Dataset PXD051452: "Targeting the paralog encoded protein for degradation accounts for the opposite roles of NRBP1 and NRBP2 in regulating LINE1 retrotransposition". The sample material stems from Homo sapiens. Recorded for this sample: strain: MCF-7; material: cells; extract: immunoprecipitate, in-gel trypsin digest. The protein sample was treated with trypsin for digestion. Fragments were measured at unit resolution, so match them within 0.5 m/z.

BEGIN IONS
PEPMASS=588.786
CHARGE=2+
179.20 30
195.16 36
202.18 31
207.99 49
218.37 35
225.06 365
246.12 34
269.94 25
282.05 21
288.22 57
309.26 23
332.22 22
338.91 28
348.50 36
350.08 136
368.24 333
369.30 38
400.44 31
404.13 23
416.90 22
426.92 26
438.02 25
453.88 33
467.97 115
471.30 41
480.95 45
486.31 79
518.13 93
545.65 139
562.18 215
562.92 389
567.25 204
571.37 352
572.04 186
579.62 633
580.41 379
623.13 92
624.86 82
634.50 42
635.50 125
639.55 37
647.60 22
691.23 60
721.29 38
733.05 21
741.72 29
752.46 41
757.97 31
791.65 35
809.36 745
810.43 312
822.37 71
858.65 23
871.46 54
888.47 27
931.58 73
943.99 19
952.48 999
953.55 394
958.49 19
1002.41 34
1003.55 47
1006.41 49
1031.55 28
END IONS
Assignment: SHE[+14.0157]GETAYIR
Certainty: probable, 90%
Mods: methylation on E3 | Chemical formula: C50H77N15O18 | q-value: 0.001
Labelled peaks:
952.48 → y8+
809.36 → y7+
579.62 → precursor-H2O++
953.55 → y8+ isotope
225.06 → b2+
368.24 → b3+
810.43 → y7+ isotope
545.65 → y9++
350.08 → b3-H2O+
467.97 → y8-H2O++
288.22 → y2+
752.46 → y6+
369.30 → b3+ isotope
1002.41 → b9+